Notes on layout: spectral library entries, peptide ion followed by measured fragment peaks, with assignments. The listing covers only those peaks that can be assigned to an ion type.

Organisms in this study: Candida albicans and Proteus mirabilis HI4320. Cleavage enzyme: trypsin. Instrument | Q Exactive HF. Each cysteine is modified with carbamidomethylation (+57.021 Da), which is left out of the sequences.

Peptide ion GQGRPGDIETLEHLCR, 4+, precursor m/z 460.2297
158.092|26 = a2+;169.060|31 = b2-NH3+;175.119|89 = y1+;186.087|21 = b2+;335.150|43 = y2+;448.233|79 = y3+;
585.287|100 = y4+;668.318|18 = b7+;714.336|75 = y5+;827.412|25 = y6+
P(correct): 0.99